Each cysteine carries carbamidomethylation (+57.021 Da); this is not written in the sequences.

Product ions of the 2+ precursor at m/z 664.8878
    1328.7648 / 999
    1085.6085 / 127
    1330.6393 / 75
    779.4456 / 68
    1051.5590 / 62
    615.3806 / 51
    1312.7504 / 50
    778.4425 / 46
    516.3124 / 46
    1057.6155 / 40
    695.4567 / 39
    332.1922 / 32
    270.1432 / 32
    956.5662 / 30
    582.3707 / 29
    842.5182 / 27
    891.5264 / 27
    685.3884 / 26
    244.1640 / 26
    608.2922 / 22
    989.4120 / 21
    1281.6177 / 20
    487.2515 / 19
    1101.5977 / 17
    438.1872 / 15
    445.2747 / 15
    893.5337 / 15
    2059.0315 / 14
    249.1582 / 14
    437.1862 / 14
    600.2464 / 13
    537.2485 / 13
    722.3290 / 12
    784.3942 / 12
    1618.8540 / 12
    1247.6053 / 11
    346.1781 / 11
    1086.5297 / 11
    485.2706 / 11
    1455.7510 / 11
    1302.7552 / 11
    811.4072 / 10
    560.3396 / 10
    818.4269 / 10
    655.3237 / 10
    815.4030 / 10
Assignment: RGLALALFGGEPK (fairly high, 90%)
Modifications: none
Chemical formula: C61H101N17O16
Theoretical neutral mass: 1327.7612 Da
Share of listed intensity explained: 61%
Observed mass: 1327.761 Da
Residues the ladder does not order: R1-L5, P12-K13
What each peak is:
    1328.7648 / 999 [precursor]
    1085.6085 / 127 [b11]
    1330.6393 / 75 [?]
    779.4456 / 68 [?]
    1051.5590 / 62 [?]
    615.3806 / 51 [?]
    1312.7504 / 50 [?]
    778.4425 / 46 [?]
    516.3124 / 46 [?]
    1057.6155 / 40 [a11]
    695.4567 / 39 [b7]
    332.1922 / 32 [?]
    270.1432 / 32 [?]
    956.5662 / 30 [b10]
    582.3707 / 29 [b6]
    842.5182 / 27 [b8]
    891.5264 / 27 [?]
    685.3884 / 26 [?]
    244.1640 / 26 [y2]
    608.2922 / 22 [?]
    989.4120 / 21 [?]
    1281.6177 / 20 [?]
    487.2515 / 19 [y5]
    1101.5977 / 17 [?]
    438.1872 / 15 [?]
    445.2747 / 15 [?]
    893.5337 / 15 [?]
    2059.0315 / 14 [?]
    249.1582 / 14 [?]
    437.1862 / 14 [?]
    600.2464 / 13 [?]
    537.2485 / 13 [?]
    722.3290 / 12 [?]
    784.3942 / 12 [?]
    1618.8540 / 12 [?]
    1247.6053 / 11 [?]
    346.1781 / 11 [?]
    1086.5297 / 11 [?]
    485.2706 / 11 [?]
    1455.7510 / 11 [?]
    1302.7552 / 11 [?]
    811.4072 / 10 [?]
    560.3396 / 10 [?]
    818.4269 / 10 [y8]
    655.3237 / 10 [?]
    815.4030 / 10 [?]

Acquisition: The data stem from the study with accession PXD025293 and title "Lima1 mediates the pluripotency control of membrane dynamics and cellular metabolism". The biological source of the sample is Mus musculus. Recorded for this sample: treatment: proximity-dependent biotinylation of Lima1 interactors; extract: anti-biotin antibody enrichment of biotinylated peptides. enzyme=trypsin. Spectrometer: timsTOF Pro. Fragment peaks have been charge-reduced to 1+ wherever their charge could be determined.